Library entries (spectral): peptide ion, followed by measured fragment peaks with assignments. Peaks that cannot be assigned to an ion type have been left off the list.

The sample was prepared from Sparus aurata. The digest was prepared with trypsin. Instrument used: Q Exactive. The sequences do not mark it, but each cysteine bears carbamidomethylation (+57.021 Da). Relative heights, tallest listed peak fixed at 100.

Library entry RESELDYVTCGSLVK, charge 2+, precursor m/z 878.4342
[
129.102(78) "y1-18"
130.086(53) "y1-17"
136.075(47) "Y immonium"
147.112(100) "y1"
246.180(44) "y2"
258.143(21) "GSL internal"
730.332(78) "b6"
764.391(24) "y7"
869.919(43) "precursor-17^2"
893.394(33) "b7"
992.464(61) "b8"
1093.509(38) "b9"
1379.581(19) "b12-18"
1397.589(26) "b12"
1482.677(21) "a13"
1510.680(45) "b13"
1609.728(32) "b14"
]
Match confidence: 99%

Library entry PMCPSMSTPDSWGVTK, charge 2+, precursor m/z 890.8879
[
129.102(15) "y1-18"
133.043(41) "C(cam) immonium"
201.105(67) "a2"
229.100(92) "b2"
248.160(30) "y2"
361.135(28) "a3"
389.129(100) "b3"
486.200(24) "PDSW internal"
677.361(37) "y6"
776.839(31) "y14^2"
1077.516(32) "y10"
1208.559(22) "y11"
1295.595(26) "y12"
1392.645(77) "y13"
]
Match confidence: 99%